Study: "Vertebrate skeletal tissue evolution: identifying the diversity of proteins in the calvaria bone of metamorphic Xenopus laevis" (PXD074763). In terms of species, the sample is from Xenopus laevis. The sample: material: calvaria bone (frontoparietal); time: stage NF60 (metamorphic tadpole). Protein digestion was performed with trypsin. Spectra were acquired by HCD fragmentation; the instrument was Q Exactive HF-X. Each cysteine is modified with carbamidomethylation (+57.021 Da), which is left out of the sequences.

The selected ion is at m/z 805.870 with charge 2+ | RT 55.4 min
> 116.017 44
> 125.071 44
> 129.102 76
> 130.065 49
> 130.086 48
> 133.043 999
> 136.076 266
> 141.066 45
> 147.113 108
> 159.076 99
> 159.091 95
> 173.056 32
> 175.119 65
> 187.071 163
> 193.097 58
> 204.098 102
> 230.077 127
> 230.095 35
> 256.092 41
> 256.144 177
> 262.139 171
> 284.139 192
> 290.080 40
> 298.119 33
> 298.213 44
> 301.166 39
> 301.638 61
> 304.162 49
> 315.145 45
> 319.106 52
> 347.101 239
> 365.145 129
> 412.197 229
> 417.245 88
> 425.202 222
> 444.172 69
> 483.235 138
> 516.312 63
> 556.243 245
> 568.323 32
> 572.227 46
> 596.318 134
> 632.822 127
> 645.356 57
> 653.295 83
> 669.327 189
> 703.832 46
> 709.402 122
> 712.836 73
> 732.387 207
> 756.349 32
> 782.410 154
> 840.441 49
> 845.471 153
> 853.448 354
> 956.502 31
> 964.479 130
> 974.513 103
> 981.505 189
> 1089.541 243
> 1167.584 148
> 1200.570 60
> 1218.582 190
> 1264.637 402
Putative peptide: GECPWQALLMYDK
Assignment confidence: confident
PTMs: only the fixed ones
Formula: C72H107N17O21S2
Explained intensity: 71%
Bond coverage: 11 of 12
Ions assigned:
* 147.113 = y1
* 262.139 = y2
* 425.202 = y3
* 556.243 = y4
* 669.327 = y5
* 782.410 = y6
* 853.448 = y7
* 981.505 = y8
* 1167.584 = y9
* 1264.637 = y10
* 632.822 = y10++
* 712.836 = y11++
* 187.071 = b2
* 347.101 = b3
* 129.102 = y1-H2O
* 130.086 = y1-NH3
* 964.479 = y8-NH3
* 703.832 = y11-H2O++
* 159.076 = a2
* 319.106 = a3
* 256.144 = internal-PW-CO
* 284.139 = internal-PW
* 290.080 = internal-EC
* 298.213 = internal-ALL
* 315.145 = internal-WQ
* 412.197 = internal-PWQ
* 444.172 = internal-CPW
* 483.235 = internal-PWQA
* 572.227 = internal-CPWQ
* 596.318 = internal-PWQAL
* 709.402 = internal-PWQALL
* 133.043 = immonium C(cam)
* 136.076 = immonium Y
* 159.091 = immonium W